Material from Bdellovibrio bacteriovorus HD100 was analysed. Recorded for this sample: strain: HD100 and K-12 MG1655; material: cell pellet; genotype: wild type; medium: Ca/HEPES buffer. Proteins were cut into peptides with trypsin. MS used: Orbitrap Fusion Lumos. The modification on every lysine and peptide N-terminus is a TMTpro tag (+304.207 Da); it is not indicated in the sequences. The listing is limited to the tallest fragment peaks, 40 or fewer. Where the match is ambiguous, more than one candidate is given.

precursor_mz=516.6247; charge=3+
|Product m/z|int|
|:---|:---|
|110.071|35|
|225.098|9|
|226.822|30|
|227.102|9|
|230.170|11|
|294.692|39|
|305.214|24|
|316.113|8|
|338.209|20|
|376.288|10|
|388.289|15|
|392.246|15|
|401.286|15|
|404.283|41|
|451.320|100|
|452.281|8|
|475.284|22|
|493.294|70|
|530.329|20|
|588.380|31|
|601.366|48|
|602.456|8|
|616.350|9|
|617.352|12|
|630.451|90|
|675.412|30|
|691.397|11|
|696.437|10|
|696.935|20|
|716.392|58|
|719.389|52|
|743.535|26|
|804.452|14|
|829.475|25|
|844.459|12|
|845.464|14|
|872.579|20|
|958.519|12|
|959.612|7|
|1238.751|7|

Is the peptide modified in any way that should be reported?
No reportable modification.

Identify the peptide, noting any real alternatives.
STPELDAEILR, firm

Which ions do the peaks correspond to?
305.214 [cleaved tag], 316.113 [internal DAE], 392.246 [b(1)], 401.286 [y(3)], 475.284 [b(2)-H2O], 493.294 [b(2)], 530.329 [y(4)], 601.366 [y(5)], 691.397 [a(4)], 716.392 [y(6)], 719.389 [b(4)], 829.475 [y(7)], 958.519 [y(8)]
Likely interfering peptide: VLLLESHK (3+, m/z 516.33): 451.320 [y(1)], 588.380 [y(2)], 630.451 [b(3)], 675.412 [y(3)], 743.535 [b(4)], 804.452 [y(4)], 872.579 [b(5)], 959.612 [b(6)]